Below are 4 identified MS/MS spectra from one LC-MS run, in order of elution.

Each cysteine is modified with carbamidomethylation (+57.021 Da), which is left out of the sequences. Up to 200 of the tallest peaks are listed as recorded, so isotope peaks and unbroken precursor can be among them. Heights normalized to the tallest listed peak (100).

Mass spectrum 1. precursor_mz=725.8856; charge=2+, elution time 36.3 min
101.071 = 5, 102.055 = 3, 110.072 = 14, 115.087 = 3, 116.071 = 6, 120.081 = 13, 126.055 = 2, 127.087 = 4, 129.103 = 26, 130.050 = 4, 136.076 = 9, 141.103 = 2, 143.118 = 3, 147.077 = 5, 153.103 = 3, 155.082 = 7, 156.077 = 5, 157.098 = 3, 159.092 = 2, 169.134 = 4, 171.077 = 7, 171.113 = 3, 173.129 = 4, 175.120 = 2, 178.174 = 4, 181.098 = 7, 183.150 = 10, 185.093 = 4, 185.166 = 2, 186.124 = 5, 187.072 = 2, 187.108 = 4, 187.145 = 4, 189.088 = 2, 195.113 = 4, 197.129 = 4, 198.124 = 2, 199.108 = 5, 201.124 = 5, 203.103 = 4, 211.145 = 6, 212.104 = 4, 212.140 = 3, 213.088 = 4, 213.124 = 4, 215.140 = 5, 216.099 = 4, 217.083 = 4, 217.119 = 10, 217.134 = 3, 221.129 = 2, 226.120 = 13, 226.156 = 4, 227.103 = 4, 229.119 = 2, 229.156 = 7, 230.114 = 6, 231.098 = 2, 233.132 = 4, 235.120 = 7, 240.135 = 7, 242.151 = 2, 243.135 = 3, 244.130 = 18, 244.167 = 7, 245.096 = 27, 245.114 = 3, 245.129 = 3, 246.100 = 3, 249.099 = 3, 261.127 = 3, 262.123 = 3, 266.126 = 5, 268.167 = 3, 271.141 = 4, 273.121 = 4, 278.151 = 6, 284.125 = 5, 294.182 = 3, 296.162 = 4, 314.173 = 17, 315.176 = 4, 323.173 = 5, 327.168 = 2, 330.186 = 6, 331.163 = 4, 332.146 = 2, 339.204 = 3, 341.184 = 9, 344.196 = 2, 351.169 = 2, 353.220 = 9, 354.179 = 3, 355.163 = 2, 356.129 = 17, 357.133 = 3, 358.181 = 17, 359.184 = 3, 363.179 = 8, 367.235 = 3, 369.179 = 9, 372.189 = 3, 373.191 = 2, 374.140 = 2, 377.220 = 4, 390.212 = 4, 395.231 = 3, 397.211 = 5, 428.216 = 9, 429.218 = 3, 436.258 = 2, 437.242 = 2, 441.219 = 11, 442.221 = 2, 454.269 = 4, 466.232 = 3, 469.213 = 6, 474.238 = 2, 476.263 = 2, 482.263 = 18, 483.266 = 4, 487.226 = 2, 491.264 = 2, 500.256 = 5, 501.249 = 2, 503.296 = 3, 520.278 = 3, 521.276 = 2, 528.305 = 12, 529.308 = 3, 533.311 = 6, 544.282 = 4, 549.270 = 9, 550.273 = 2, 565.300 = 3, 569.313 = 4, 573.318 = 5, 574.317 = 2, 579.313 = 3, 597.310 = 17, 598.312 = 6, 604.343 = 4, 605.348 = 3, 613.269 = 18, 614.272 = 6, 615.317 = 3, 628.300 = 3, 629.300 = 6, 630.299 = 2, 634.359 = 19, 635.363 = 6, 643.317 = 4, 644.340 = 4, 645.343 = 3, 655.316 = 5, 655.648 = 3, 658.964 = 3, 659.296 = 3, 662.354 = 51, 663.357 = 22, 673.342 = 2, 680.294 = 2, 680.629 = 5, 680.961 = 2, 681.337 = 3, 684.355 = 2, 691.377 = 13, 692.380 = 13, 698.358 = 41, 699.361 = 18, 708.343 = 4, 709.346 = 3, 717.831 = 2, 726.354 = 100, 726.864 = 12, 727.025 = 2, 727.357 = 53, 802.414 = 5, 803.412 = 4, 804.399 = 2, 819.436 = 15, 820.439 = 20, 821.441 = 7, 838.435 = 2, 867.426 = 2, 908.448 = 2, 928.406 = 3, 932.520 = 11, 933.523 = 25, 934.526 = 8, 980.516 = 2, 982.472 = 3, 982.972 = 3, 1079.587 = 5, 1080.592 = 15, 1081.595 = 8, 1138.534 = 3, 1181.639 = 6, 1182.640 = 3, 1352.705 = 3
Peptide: VGNTFLQSTINRT
Chance of being right: 0.90
Alternative assignments: none close
PTMs: none
Formula: C62H103N19O21
Monoisotopic mass: 1449.7576 Da
Mass error: -0.7 ppm
Intensity explained: 10%
From protein: Microbial anti-inflammatory molecule (FAEPRAA2165_01342, C7H4X2)
Protein positions: 52-64
Measured neutral mass: 1449.757 Da
Peak identities:
101.071  Imm-Q
102.055  y1-H2O
120.081  Imm-F
129.103  a2
157.098  b2
271.141  b3
344.196  a4
354.179  b4-H2O
355.163  b4-NH3
372.189  b4
390.212  y3
501.249  b5-H2O
503.296  y4
604.343  y5
605.348  y5 isotope
615.317  b6-NH3
691.377  y6
802.414  y7-NH3
803.412  y7-NH3 isotope
819.436  y7
932.520  y8
1079.587  y9

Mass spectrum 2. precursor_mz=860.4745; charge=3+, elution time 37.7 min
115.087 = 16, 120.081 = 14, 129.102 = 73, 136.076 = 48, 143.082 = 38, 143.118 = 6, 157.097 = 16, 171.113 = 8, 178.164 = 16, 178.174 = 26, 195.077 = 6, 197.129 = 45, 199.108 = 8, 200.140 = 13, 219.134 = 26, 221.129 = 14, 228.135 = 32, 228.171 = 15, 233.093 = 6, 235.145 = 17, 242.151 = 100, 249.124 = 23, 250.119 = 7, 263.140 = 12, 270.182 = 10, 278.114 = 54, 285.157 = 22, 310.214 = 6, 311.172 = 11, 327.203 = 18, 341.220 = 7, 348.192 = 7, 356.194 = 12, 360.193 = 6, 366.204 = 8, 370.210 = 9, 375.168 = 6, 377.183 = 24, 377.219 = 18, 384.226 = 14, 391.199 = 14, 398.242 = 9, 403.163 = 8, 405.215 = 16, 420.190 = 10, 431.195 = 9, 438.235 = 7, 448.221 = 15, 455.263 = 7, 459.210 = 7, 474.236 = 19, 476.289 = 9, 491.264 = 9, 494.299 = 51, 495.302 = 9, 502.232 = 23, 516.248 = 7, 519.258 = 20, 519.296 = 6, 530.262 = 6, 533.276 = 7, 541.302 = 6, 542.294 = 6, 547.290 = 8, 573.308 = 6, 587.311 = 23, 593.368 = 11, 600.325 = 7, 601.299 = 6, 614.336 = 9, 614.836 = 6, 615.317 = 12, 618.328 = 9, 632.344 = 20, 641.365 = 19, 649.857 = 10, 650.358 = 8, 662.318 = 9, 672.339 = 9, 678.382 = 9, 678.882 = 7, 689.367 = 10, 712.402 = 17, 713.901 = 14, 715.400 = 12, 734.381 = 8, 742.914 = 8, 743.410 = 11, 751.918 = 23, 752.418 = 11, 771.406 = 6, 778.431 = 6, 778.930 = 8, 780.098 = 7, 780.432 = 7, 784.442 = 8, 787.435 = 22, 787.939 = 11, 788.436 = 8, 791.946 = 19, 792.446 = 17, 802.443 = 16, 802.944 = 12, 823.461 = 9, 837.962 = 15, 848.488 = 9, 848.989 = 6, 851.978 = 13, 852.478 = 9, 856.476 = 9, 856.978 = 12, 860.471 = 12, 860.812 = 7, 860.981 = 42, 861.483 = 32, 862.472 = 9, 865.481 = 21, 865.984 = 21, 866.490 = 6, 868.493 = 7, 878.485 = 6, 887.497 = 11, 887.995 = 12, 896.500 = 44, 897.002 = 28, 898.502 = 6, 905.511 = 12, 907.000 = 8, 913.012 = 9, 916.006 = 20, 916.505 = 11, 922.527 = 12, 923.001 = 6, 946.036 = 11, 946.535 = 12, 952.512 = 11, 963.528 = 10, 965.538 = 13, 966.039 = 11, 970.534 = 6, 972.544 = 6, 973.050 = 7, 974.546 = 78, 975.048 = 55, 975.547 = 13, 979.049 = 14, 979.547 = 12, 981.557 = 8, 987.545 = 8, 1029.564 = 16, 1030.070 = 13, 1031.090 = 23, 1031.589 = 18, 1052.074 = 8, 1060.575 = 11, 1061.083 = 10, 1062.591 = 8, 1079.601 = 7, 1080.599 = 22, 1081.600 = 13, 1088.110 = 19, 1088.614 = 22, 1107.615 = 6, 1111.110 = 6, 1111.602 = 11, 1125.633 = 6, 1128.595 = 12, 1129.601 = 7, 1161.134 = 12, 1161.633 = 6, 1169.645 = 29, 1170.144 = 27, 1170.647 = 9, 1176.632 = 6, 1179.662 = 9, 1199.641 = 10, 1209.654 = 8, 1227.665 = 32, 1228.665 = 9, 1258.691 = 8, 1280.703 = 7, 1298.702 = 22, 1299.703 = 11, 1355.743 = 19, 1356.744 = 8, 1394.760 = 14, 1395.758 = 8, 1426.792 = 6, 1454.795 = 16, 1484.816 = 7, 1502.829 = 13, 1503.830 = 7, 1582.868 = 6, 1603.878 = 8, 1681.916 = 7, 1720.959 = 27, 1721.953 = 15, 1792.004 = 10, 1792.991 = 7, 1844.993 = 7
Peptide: AAVYNLGVAPTKNTVKETEVKFTV
Chance of being right: 0.99
Alternative assignments: none close
PTMs: none
Formula: C117H191N29O36
Monoisotopic mass: 2578.4007 Da
Mass error: +0.4 ppm
Intensity explained: 56%
From protein: Microbial anti-inflammatory molecule (FAEPRAA2165_01342, C7H4X2)
Protein positions: 112-135
Measured neutral mass: 2578.402 Da
Peak identities:
115.087  a2
120.081  Imm-F
129.102  internal GV-CO
136.076  Imm-Y
143.082  b2
143.118  internal AV-CO
157.097  internal GV
171.113  internal AV
199.108  internal PT
200.140  internal NL-CO
219.134  y2
221.129  internal FT-CO
228.135  internal NL
228.171  internal VK
235.145  internal VY-CO
242.151  b3
249.124  internal FT
250.119  internal YN-CO
263.140  internal VY
270.182  internal LGV
278.114  internal YN
285.157  internal NLG
327.203  internal PTK
341.220  internal LGVA
348.192  y3-H2O
366.204  y3
377.183  internal VYN
377.219  a4
384.226  internal NLGV
391.199  internal YNL
398.242  internal APTK
405.215  b4
448.221  internal AVYN
459.210  internal ETEV
476.289  y4-H2O
491.264  a5
494.299  y4
495.302  y4 isotope
502.232  b5-NH3
519.258  b5
542.294  internal PTKNT
593.368  y5
614.336  b6-H2O
615.317  b6-NH3
632.344  b6
641.365  internal PTKNTV
672.339  b7-NH3
689.367  b7
771.406  b8-NH3
780.098  y21+++
780.432  y21+++ isotope
823.461  y7
851.978  y15-H2O++
852.478  y15-H2O++ isotope
887.497  y16-H2O++
887.995  y16-H2O++ isotope
896.500  y16++
897.002  y16++ isotope
946.036  y17++
946.535  y17++ isotope
952.512  y8
965.538  y18-H2O++
966.039  y18-H2O++ isotope
974.546  y18++
975.048  y18++ isotope
975.547  y18++ 2nd isotope
1031.090  y19++
1031.589  y19++ isotope
1062.591  y9-H2O
1079.601  y20-NH3++
1080.599  y9
1081.600  y9 isotope
1088.110  y20++
1088.614  y20++ isotope
1107.615  b21++
1161.134  y21-NH3++
1161.633  y21-NH3++ isotope
1169.645  y21++
1170.144  y21++ isotope
1170.647  y21++ 2nd isotope
1179.662  y10
1394.760  y12
1395.758  y12 isotope
1720.959  y15
1721.953  y15 isotope
1792.004  y16

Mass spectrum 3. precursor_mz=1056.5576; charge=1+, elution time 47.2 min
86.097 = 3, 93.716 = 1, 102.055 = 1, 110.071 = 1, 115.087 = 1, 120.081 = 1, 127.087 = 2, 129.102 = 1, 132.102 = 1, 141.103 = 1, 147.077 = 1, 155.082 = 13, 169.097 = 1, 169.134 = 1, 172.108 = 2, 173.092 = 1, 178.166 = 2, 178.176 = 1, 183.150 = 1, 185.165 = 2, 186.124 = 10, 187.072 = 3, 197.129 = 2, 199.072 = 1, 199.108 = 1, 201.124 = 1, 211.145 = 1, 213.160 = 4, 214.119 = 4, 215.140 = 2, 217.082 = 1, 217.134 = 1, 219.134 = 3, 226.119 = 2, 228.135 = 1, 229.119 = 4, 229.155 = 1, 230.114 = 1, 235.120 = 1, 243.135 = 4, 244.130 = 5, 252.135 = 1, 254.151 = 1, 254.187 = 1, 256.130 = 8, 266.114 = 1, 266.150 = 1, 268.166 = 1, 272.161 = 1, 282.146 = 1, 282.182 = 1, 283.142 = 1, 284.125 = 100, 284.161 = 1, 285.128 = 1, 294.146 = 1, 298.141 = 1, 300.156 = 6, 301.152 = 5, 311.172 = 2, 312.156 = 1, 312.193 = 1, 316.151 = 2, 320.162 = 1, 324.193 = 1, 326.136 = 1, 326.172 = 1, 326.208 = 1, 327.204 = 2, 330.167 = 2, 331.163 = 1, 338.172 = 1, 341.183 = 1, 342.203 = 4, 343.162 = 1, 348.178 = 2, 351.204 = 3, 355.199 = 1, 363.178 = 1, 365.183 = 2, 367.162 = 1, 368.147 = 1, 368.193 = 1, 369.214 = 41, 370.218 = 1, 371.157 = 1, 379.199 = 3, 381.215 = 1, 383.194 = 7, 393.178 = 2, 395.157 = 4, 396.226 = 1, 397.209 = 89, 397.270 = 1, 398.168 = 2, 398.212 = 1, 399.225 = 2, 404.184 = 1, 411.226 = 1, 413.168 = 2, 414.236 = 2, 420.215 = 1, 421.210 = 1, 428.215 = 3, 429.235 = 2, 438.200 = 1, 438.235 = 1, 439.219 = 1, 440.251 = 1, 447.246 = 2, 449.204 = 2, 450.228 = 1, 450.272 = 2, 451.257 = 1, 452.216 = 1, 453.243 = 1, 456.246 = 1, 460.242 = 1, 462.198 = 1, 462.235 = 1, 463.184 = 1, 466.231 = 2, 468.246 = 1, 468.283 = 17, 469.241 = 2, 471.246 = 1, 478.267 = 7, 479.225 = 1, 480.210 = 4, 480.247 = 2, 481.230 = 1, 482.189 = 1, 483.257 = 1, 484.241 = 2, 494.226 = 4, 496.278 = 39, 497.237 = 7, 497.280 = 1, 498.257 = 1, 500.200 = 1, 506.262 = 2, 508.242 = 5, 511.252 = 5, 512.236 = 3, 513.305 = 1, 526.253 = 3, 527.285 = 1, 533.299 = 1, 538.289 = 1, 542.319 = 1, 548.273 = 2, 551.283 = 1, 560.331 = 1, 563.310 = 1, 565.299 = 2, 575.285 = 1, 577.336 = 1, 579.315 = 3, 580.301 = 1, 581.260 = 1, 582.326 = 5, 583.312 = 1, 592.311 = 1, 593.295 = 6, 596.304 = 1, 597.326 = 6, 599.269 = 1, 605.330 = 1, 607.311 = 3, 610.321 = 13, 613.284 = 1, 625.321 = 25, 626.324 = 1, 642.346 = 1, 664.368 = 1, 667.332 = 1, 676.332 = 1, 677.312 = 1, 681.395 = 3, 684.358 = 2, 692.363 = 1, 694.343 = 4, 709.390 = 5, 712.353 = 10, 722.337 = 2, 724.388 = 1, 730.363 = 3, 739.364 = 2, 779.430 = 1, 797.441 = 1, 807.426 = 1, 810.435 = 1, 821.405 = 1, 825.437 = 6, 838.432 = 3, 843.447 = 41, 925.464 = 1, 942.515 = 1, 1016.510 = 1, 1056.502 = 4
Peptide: NVPGEIVESL
Chance of being right: 0.99
Alternative assignments: none close
PTMs: none
Formula: C46H77N11O17
Monoisotopic mass: 1055.5499 Da
Mass error: +0.4 ppm
Intensity explained: 19%
From protein: Beta-casein (CSN2, P02666)
Protein positions: 22-31
Measured neutral mass: 1055.550 Da
Peak identities:
86.097  Imm-L/I
102.055  Imm-E
132.102  y1
186.124  a2
201.124  y2-H2O
214.119  b2
219.134  y2
311.172  b3
330.167  y3-H2O
348.178  y3
368.193  b4
429.235  y4-H2O
447.246  y4
469.241  a5
479.225  b5-H2O
480.210  b5-NH3
497.237  b5
542.319  y5-H2O
560.331  y5
582.326  a6
592.311  b6-H2O
593.295  b6-NH3
610.321  b6
681.395  a7
692.363  b7-NH3
709.390  b7
810.435  a8
821.405  b8-NH3
825.437  y8-H2O
838.432  b8
843.447  y8
925.464  b9
942.515  y9

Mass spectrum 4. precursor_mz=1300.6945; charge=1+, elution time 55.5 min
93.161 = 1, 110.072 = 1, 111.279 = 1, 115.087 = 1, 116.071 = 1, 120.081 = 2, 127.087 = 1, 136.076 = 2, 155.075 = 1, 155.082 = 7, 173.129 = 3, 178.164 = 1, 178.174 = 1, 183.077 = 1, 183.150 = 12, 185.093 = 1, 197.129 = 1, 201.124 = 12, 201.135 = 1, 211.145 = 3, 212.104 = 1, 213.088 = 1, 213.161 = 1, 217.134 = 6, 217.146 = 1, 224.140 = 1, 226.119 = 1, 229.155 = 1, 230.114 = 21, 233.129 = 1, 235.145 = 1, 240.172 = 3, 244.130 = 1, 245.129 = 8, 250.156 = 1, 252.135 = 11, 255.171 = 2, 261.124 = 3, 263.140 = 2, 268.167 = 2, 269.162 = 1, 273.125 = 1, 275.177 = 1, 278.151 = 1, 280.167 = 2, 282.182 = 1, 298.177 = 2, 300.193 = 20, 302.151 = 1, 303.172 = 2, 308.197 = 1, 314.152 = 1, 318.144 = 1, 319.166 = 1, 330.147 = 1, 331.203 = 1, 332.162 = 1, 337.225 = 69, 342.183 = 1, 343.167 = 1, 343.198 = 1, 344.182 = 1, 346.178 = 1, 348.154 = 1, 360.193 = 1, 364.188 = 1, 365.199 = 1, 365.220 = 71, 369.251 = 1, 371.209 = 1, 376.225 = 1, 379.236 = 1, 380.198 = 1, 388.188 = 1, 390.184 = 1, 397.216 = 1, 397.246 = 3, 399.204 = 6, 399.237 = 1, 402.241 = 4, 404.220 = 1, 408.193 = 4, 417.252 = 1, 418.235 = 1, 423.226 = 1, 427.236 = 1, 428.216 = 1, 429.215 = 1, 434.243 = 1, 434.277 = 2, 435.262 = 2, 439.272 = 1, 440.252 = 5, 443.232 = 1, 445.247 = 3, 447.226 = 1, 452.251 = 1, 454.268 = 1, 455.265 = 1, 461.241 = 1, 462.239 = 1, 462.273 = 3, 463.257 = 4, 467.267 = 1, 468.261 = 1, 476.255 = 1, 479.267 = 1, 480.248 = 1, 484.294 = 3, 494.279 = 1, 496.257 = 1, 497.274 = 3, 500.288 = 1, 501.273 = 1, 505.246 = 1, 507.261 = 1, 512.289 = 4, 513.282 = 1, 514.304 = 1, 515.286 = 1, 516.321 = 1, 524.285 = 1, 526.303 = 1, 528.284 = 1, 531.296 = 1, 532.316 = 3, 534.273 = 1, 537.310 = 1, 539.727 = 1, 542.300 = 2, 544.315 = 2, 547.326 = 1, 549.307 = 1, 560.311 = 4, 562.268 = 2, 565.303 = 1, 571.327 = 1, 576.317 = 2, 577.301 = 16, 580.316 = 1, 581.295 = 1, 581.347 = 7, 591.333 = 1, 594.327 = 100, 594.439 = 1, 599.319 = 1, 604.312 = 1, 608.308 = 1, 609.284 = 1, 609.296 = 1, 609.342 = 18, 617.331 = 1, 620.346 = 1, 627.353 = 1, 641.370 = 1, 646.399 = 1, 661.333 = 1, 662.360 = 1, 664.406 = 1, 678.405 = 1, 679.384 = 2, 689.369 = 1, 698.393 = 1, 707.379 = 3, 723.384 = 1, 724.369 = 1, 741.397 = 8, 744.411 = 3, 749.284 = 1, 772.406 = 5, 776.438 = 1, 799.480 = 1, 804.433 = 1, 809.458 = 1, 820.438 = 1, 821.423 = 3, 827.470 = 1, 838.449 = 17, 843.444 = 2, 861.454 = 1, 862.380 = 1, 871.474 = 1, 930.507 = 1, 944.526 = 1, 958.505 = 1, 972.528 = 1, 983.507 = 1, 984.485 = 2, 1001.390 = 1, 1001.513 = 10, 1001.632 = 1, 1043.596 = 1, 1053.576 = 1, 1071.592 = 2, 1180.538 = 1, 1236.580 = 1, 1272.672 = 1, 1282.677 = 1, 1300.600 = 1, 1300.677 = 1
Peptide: SLVYPFPGPIPN
Chance of being right: 0.99
Alternative assignments: none close
PTMs: none
Formula: C64H93N13O16
Monoisotopic mass: 1299.6863 Da
Mass error: +0.7 ppm
Intensity explained: 69%
From protein: Beta-casein (CSN2, P02666)
Protein positions: 72-83
Measured neutral mass: 1299.687 Da
Peak identities:
120.081  Imm-F
127.087  internal PG-CO
136.076  Imm-Y
155.082  internal PG
173.129  a2
183.150  internal PI-CO
201.124  b2
211.145  internal PI
212.104  y2-H2O
213.161  internal LV
217.134  internal PF-CO
230.114  y2
233.129  internal YP-CO
235.145  internal VY-CO
245.129  internal PF
252.135  internal PGP
261.124  internal YP
263.140  internal VY
268.167  internal GPI
300.193  b3
302.151  internal FPG
308.197  internal PIP
342.183  internal PFP
343.198  y3
360.193  internal VYP
365.220  internal PGPI
376.225  internal LVY
399.204  internal PFPG
408.193  internal YPF
435.262  a4
440.252  y4
462.273  internal PGPIP
463.257  b4
496.257  internal PFPGP
497.274  y5
505.246  internal YPFP
507.261  internal VYPF
532.316  a5
560.311  b5
577.301  y6-NH3
594.327  y6
609.342  internal PFPGPI
679.384  a6
689.369  b6-H2O
707.379  b6
724.369  y7-NH3
741.397  y7
776.438  a7
804.433  b7
821.423  y8-NH3
838.449  y8
843.444  b8-H2O
861.454  b8
930.507  a9
958.505  b9
984.485  y9-NH3
1001.513  y9
1043.596  a10
1053.576  b10-H2O
1071.592  b10
1282.677  precursor-H2O

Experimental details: Derived from Faecalibacterium duncaniae. The study characterises the localisation and processing of the anti-inflammatory protein MAM in Faecalibacterium duncaniae A2-165. Culture supernatant peptides were sampled across growth (6, 9, 18, 25 h; four replicate cultures), and envelope and cytoplasmic fractions and a LiCl surface extract were profiled by proteomics. The sample: strain: A2-165; medium: BHIS-GAC (brain heart infusion, yeast extract, glucose, acetate, cysteine); material: culture supernatant; extract: Oasis HLB solid-phase extraction, 10 kDa filtrate (peptides); time: 25 h (late stationary phase). Undigested sample; no protease applied. Fragmentation was carried out by HCD, with Orbitrap Fusion Lumos as the instrument.